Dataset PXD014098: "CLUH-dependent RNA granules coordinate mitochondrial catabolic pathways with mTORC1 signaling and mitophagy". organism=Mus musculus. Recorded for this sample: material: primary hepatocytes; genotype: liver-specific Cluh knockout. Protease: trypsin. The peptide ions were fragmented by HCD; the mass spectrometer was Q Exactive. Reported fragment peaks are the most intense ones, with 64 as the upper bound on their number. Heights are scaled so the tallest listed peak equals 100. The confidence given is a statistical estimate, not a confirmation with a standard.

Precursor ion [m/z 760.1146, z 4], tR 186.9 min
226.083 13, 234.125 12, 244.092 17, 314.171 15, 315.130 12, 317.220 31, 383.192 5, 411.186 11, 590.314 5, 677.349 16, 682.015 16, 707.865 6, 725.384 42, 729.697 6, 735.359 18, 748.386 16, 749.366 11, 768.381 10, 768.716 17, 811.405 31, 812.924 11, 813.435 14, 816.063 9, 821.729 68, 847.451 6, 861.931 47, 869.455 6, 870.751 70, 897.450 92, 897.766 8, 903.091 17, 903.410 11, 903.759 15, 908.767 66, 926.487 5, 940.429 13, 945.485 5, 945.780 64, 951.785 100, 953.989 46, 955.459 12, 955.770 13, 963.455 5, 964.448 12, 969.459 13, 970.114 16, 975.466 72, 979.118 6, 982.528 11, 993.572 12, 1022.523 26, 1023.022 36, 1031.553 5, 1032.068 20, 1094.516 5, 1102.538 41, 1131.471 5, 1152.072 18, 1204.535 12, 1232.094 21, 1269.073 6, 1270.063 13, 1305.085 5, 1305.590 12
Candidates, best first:
- LAENFC[Carbamidomethyl]VC[Carbamidomethyl]HLATGDMLRAMVASGSELGK: 99%
Elemental formula: C127H209N37O41S4 | Share of listed intensity explained: 73% | Cleavages seen: 19 of 27 | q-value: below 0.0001 | Taxon: Mus musculus | Order not shown by the fragments: G13-D14, M15-M19, G23-E25, L26-G27
Marked peaks:
ion	m/z
y3 +LGK	317.22
y6 +GSE	590.31
y7 +S	677.35
y8 +A	748.39
y9 +V	847.45
y14²⁺	725.38
y16²⁺ +GD	811.41
y17²⁺ +T	861.93
y18²⁺ +A	897.45
y19²⁺ +L	953.99
y20²⁺ +H	1022.52
y20³⁺	682.02
y21²⁺ +C[Carbamidomethyl]	1102.54
y21³⁺	735.36
y22²⁺ +V	1152.07
y22³⁺	768.38
y23²⁺ +C[Carbamidomethyl]	1232.09
y23³⁺	821.73
y24³⁺ +F	870.75
y25³⁺ +N	908.77
y26³⁺ +E	951.79
y27³⁺ +A	975.47
b3 +LAE	314.17
b9	1131.47
b27³⁺	964.45
y19-NH3²⁺	945.49
b4-NH3	411.19
EN-H2O internal	226.08
EN internal	244.09
AEN internal	315.13
y22³⁺ isotope	768.72
y20²⁺ isotope	1023.02